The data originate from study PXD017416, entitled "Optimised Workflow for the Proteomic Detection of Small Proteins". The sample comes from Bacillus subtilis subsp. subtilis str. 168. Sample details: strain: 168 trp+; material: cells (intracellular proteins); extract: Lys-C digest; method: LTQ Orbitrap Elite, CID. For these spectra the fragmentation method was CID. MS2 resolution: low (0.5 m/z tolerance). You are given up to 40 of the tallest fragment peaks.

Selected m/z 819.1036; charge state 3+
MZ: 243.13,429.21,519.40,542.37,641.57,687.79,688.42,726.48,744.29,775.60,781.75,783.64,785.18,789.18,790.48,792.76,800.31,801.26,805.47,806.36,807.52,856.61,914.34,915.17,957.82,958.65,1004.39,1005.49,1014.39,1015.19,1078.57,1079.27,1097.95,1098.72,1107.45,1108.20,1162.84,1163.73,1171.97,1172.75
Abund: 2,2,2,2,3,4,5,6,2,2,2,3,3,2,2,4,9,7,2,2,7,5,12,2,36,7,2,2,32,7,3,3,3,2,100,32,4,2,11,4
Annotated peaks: 519.40 [y4]; 641.57 [y11^2]; 914.34 [y16^2]; 957.82 [y17^2]; 1014.39 [y18^2]; 1078.57 [y19^2]; 1107.45 [y20^2]; 1171.97 [y21^2]; 243.13 [b2]; 429.21 [b4]; 542.37 [b5]; 744.29 [b7]; 1162.84 [y21-18^2]; 800.31 [y14^2 or b15^2]
ID: IEGELSDLFAVIQAIHEAPFQK (0.99)
Modifications: none
Formula: C113H175N27O34
Share of listed intensity explained: 65%
Bond coverage: 9 of 21
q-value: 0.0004
Species: Bacillus subtilis
Peptide ends: one end was not made by the enzyme
Residues whose order the peaks leave open: L8-V11, I12-A18, P19-K22